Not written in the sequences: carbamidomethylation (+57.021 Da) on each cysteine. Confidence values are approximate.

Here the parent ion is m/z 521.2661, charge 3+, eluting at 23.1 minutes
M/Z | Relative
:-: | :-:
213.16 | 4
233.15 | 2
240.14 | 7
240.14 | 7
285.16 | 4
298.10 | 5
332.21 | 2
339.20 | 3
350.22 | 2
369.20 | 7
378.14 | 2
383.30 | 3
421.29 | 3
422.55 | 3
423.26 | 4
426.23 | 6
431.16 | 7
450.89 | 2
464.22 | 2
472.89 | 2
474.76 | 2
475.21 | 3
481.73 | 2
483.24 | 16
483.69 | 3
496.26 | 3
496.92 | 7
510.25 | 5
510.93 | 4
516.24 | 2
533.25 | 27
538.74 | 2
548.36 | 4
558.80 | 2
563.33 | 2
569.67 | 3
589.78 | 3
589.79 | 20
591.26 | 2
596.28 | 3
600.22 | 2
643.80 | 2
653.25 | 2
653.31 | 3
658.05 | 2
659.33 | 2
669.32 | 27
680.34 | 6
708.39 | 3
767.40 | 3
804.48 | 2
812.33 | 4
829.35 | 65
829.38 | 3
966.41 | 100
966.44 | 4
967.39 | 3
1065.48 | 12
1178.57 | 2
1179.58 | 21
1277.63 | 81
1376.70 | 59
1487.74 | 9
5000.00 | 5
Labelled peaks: 213.16 = int VL, 285.16 = b_3, 298.10 = int HC, 350.22 = int LVH, 369.20 = y_3, 426.23 = y_4, 483.24 = y_5, 510.25 = int LVHC, 533.25 = y_9²⁺, 589.79 = y_10²⁺, 669.32 = y_6, 680.34 = y_12-NH3²⁺, 812.33 = y_7-NH3, 829.35 = y_7, 966.41 = y_8, 1065.48 = y_9, 1178.57 = y_10, 1277.63 = y_11, 1376.70 = y_12, 1487.74 = y_13-NH3
Matches: {"GQVVLVHCWGGHGR": "99%"}
Precursor error: +2.1 ppm; Share of listed intensity explained: 74%; Bonds covered: 10 of 13; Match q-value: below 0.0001; Precursor neutral mass: 1560.776 Da

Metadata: Taxon: Adineta vaga. Sample conditions: material: whole animal soluble protein extract. The digest was prepared with trypsin. These spectra were measured on timsTOF Pro.